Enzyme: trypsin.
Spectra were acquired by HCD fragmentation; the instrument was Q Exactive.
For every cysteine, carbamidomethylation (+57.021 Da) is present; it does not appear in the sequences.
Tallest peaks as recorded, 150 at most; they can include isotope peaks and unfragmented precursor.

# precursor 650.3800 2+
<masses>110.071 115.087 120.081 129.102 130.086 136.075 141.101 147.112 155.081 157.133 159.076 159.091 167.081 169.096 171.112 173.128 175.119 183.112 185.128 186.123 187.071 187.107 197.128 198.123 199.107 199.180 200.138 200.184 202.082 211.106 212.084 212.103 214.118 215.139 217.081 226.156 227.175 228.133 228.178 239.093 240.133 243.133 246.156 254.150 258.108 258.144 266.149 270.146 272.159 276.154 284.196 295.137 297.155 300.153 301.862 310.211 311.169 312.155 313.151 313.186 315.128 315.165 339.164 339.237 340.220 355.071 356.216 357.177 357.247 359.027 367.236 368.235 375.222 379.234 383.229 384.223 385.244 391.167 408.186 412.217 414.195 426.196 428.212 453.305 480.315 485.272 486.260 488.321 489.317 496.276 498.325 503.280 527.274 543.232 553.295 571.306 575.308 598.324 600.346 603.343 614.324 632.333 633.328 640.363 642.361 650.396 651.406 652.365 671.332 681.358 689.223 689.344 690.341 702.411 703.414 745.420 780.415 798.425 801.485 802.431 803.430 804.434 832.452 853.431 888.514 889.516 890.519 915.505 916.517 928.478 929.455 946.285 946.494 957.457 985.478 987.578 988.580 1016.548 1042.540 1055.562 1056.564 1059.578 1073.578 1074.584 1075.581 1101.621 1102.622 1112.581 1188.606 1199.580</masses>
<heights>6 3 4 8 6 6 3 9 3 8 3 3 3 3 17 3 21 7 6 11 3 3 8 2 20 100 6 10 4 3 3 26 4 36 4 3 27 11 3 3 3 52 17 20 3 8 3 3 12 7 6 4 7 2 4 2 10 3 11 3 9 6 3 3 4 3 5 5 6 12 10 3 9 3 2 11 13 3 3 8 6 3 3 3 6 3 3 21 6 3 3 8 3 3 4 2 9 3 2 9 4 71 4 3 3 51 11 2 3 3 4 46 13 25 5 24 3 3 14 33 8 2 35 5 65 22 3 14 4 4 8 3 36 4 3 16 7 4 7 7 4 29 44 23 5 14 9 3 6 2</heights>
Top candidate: LIGTLLGEQVEK
Match confidence: very strong
Matched intensity: 33%; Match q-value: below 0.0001; Stretches of unproven order: G7-E8
Fragment matches:
ion	m/z
y1-H2O	129.10
y1-NH3	130.09
y1	147.11
a2	199.18
a2 isotope	200.18
b2	227.18
b2 isotope	228.18
int. IGT-H2O	254.15
y2-H2O	258.14
int. IGT	272.16
y2	276.15
b3	284.20
int. LGE	300.15
int. GEQ	315.13
int. EQV-H2O	339.16
int. EQV	357.18
a4	357.25
b4-H2O	367.24
y3	375.22
b4	385.24
int. GEQV	414.20
int. LGEQ	428.21
b5-H2O	480.32
y4-H2O	485.27
y4-NH3	486.26
b5	498.33
y4	503.28
y6-H2O	671.33
y6	689.34
y6 isotope	690.34
y7	802.43
y7 isotope	803.43
y7 2nd isotope	804.43
y8	915.51
y9	1016.55
y10-H2O	1055.56
y10-H2O isotope	1056.56
y10	1073.58
y10 isotope	1074.58
y10 2nd isotope	1075.58